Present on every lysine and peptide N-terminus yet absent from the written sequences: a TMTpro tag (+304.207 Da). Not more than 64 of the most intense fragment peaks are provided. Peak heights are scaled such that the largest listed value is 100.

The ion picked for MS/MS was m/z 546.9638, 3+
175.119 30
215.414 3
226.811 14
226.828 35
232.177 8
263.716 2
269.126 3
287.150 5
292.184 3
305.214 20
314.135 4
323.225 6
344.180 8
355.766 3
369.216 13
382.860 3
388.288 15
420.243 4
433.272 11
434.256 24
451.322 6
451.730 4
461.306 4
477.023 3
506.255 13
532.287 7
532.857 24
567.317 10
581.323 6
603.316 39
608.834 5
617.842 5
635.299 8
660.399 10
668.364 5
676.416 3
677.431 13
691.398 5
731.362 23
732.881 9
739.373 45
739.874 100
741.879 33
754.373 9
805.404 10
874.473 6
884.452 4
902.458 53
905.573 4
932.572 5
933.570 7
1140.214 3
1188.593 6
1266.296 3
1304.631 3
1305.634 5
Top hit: EFRPGIETTER (confidence 99%)
Modifications: only the fixed ones; Formula: C65[13C]7H116N18[15N]2O23; Error: -0.1 ppm; Share of listed intensity explained: 42%; Backbone bonds with an ion: 9 of 10; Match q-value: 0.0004
Identified fragments: 175.119 y1; 305.214 intact tag; 344.180 int(IET); 369.216 b3^2; 434.256 b1; 451.730 y8^2; 506.255 y4; 567.317 b7^2; 581.323 b2; 603.316 y10^2; 608.834 b8-H2O^2; 617.842 b8^2; 635.299 y5; 668.364 b9^2; 731.362 y6-NH3; 732.881 b10^2; 805.404 y7; 874.473 b5-NH3; 884.452 y8-H2O; 902.458 y8; 1188.593 y10-NH3

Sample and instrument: Protein digestion was performed with trypsin. The data come from Orbitrap Fusion Lumos.